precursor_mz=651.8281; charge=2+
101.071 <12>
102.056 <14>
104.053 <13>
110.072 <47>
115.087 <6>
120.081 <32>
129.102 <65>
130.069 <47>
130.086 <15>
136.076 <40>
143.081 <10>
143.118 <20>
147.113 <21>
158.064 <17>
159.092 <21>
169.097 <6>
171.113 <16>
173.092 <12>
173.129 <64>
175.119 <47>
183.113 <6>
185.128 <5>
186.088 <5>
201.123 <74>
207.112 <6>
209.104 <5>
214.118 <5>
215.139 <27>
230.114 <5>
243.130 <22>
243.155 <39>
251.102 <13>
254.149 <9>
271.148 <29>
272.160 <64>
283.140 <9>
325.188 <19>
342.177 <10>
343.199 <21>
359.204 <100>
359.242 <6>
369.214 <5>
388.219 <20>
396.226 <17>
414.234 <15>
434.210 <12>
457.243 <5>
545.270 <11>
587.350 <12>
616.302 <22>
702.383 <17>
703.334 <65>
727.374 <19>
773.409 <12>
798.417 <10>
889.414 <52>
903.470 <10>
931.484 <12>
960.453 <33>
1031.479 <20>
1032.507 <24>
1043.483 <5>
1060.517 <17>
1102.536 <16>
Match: SLAAAWSAADPSR - 0.99
Modifications: none; Chemical formula: C56H87N17O19; Calculated mass: 1301.6364 Da; Explained intensity: 50%; Cleavages seen: 9 of 12; Protein's organism: Myxococcus xanthus; Measured neutral mass: 1301.642 Da; Residues whose order the peaks leave open: S1-L2, A9-D10, P11-S12
Ions assigned: 115.087 (int. AA-CO), 143.081 (int. AA), 159.092 (immonium W), 173.129 (a2), 175.119 (y1), 183.113 (b2-H2O), 185.128 (int. LA), 201.123 (b2), 214.118 (int. AAA), 230.114 (int. SAA), 254.149 (b3-H2O), 272.160 (b3), 325.188 (b4-H2O), 342.177 (y3-NH3), 343.199 (b4), 359.204 (y3), 396.226 (b5-H2O), 414.234 (b5), 545.270 (y5), 616.302 (y6), 703.334 (y7), 889.414 (y8), 960.453 (y9), 1031.479 (y10), 1102.536 (y11)

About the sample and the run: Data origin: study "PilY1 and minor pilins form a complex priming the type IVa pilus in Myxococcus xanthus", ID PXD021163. Sampled organism(s): Myxococcus xanthus DK 1622. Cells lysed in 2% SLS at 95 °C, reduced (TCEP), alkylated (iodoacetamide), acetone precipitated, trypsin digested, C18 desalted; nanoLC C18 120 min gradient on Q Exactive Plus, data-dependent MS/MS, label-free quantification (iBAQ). Conditions of this sample: strain: DK1622 derivative. The enzyme used for digestion was trypsin.